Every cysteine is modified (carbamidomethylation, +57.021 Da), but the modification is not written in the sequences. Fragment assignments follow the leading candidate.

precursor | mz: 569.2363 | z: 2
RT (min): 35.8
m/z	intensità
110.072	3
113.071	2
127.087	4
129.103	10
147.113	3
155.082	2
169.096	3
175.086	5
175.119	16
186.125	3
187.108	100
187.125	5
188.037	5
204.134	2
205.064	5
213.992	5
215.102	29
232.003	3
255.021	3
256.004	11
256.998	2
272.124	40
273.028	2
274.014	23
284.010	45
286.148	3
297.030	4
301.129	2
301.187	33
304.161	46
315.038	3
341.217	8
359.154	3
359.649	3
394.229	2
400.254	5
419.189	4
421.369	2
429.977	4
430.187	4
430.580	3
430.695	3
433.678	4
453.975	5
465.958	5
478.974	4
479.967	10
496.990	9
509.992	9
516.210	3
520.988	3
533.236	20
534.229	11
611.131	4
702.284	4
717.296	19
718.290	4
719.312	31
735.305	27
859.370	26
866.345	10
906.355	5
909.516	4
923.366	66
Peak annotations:
* 187.108 = a(2)
* 923.366 = y(7)
* 304.161 = y(2)
* 272.124 = b(3)
* 719.312 = y(5)
* 215.102 = b(2)
* 859.370 = y(7)-CH4SO
* 533.236 = y(4)
* 175.119 = y(1)
* 866.345 = y(6)
* 205.064 = int. GM(ox)
* 702.284 = y(5)-NH3
* 419.189 = y(3)
* 433.678 = y(6)++
* 516.210 = y(4)-NH3
* 286.148 = y(2)-H2O
* 301.129 = int. WN
Peptide candidates:
* DVGM(ox)WNDER - 0.99
PTMs: oxidation on M4
Chemical formula: C46H68N14O18S
Theoretical neutral mass: 1136.4557 Da
Precursor error: +2.1 ppm
Protein match: E-selectin (SELE, P16581)
Position in protein: 121-129
Taxon: Homo sapiens
Order taken from the database: D1-V2

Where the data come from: Biological source: Homo sapiens. Cleaved with trypsin. Acquired with HCD fragmentation.